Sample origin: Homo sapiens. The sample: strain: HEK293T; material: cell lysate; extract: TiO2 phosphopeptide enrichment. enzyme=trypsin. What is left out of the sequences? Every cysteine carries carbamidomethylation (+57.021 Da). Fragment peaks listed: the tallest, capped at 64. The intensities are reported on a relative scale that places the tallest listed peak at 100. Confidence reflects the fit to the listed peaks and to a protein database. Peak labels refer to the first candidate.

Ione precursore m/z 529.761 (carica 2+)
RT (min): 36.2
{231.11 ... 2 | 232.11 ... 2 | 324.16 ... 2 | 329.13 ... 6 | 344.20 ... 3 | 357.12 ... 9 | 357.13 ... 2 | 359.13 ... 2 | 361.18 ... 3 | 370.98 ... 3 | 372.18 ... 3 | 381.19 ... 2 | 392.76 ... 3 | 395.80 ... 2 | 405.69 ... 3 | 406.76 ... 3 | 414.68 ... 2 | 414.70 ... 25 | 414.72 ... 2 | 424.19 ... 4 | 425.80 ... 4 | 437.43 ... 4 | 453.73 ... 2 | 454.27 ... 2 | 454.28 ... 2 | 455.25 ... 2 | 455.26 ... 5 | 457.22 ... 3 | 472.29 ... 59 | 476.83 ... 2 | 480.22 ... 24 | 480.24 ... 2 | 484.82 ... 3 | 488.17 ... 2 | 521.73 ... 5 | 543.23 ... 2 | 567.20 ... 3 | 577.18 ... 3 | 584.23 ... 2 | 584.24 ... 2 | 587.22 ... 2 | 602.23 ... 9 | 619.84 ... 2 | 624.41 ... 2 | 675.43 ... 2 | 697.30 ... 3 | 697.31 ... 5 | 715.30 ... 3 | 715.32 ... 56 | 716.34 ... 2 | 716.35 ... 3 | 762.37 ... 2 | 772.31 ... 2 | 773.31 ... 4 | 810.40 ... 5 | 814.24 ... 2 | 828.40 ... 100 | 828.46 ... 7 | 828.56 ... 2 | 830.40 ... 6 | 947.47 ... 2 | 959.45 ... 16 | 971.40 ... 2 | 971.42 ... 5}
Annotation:
- b2, 231.11
- b3, 344.20
- y6-H2O^2, 405.69
- y6^2, 414.70
- y4-H2O, 454.28
- y4-NH3, 455.26
- y4, 472.29
- y7^2, 480.22
- Y[Phospho]PSR internal, 584.23
- b4, 587.22
- y5-H2O, 697.30
- y5, 715.32
- y6-H2O, 810.40
- y6, 828.40
- y7, 959.45
Proposed sequence: VMLY[Phospho]PSRI [98%]
Elemental formula: C45H76N11O14PS | Cleavages seen: 4 of 7 | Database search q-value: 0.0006 | Precursor neutral mass: 1057.507 Da | Stretches of unproven order: P5-I8